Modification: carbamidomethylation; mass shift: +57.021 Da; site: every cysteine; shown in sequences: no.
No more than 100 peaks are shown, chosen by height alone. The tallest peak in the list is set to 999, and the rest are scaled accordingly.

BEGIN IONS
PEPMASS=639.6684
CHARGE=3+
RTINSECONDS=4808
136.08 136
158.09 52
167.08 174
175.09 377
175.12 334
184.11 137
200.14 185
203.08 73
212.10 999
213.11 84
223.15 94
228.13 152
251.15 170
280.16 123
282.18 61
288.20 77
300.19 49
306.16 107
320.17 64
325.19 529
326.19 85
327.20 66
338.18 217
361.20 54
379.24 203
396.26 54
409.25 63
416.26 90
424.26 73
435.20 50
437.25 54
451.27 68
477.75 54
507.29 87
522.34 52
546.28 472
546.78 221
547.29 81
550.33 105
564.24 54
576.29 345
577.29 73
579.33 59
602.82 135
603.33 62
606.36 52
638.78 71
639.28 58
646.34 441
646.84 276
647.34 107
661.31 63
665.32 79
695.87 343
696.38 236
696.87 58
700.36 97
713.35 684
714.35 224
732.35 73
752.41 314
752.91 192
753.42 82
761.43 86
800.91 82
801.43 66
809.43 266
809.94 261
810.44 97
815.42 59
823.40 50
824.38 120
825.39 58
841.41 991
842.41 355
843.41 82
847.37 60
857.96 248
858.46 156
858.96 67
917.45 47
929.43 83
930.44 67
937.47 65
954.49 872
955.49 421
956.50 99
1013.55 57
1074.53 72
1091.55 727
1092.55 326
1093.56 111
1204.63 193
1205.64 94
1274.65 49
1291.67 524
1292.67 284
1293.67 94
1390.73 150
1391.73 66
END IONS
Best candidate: AMPNLVSLHLQHCQIR (confidence 0.99)
Formula: C82H137N27O22S2
Calculated monoisotopic mass: 1915.9873 Da
Precursor mass error: -2.0 ppm
Intensity explained: 84%
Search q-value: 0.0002
Source protein: Chondroadherin (CHAD, O15335)
Taxon: Homo sapiens
Precursor neutral mass: 1915.983 Da
Order not shown by the fragments: A1-M2, S7-L8
Annotation:
y1-NH3 158.09
a2 175.09
y1 175.12
internal PN-CO 184.11
internal NL-CO 200.14
b2 203.08
internal PN 212.10
internal PN 13C 213.11
internal LH-CO 223.15
internal NL 228.13
internal LH 251.15
internal LVS-H2O 282.18
y2 288.20
internal LVS 300.19
internal SLH-H2O 320.17
internal PNL 325.19
internal PNL 13C 326.19
internal NLV 327.20
internal SLH 338.18
y3 416.26
internal PNLV 424.26
internal VSLH 437.25
internal SLHL 451.27
y7++ 477.75
y8++ 546.28
y8++ 13C 546.78
y8++ 13C2 547.29
y4 576.29
y4 13C 577.29
y10++ 646.34
y10++ 13C 646.84
y10++ 13C2 647.34
y11++ 695.87
y11++ 13C 696.38
y5 713.35
y5 13C 714.35
y12++ 752.41
y12++ 13C 752.91
y12++ 13C2 753.42
y13-NH3++ 800.91
y13++ 809.43
y13++ 13C 809.94
y13++ 13C2 810.44
y6-NH3 824.38
y6-NH3 13C 825.39
y6 841.41
y6 13C 842.41
y6 13C2 843.41
y14++ 857.96
y14++ 13C 858.46
y14++ 13C2 858.96
y7-NH3 937.47
y7 954.49
y7 13C 955.49
y7 13C2 956.50
y8-NH3 1074.53
y8 1091.55
y8 13C 1092.55
y8 13C2 1093.56
y10-NH3 1274.65
y10 1291.67
y10 13C 1292.67
y10 13C2 1293.67
y11 1390.73
y11 13C 1391.73

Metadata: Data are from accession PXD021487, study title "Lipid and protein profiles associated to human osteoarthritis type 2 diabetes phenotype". organism=Homo sapiens. Recorded for this sample: material: cartilage tissue; clinical group: osteoarthritis; extract: tryptic peptide digest. The proteins underwent trypsin digestion. The spectra come from Q Exactive, and fragmentation was by HCD.